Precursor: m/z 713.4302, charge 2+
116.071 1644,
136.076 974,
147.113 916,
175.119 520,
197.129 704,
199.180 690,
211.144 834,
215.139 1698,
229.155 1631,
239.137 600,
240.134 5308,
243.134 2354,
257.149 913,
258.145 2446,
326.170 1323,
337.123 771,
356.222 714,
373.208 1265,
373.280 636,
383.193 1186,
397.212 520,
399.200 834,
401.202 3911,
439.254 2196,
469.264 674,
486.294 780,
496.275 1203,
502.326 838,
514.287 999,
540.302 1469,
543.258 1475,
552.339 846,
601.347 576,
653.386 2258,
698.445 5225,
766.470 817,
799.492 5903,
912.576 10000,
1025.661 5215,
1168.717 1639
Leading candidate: GTVE(+14.02)IITPVELIK (very likely)
Molecular formula: C66H116N14O20; Error: -2.2 ppm; Bonds covered: 8 of 12; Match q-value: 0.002
Fragment matches:
y1+ 147.113
int(PV) 197.129
int(IT) 215.139
int(E(+14.02)I-CO) 229.155
int(E(+14.02)I-H2O) 239.137
b3-H2O+ 240.134
int(VE(+14.02)) 243.134
int(E(+14.02)I) 257.149
b3+ 258.145
int(PVE) 326.170
a4+ 373.208
y3+ 373.280
b4-H2O+ 383.193
b4+ 401.202
int(PVEL) 439.254
a5+ 486.294
b5-H2O+ 496.275
y4+ 502.326
b5+ 514.287
int(PVELI) 552.339
y6+ 698.445
y7+ 799.492
y8+ 912.576
y9+ 1025.661
y10+ 1168.717

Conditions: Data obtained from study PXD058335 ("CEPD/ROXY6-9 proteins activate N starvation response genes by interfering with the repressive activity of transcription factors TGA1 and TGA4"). The sample was taken from Arabidopsis thaliana. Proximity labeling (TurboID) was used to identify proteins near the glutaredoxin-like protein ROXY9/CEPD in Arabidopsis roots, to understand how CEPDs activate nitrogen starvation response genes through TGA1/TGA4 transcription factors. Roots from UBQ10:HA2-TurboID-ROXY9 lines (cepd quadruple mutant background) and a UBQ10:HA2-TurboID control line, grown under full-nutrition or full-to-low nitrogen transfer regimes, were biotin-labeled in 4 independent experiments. Experimental condition: strain: Col-0; material: root; treatment: biotin 150 µM, 1 h; extract: streptavidin pull-down of biotinylated proteins. Protein digestion was performed with trypsin. What were the spectra measured on? Q Exactive HF. Note that fragments of known charge are reported as if singly charged.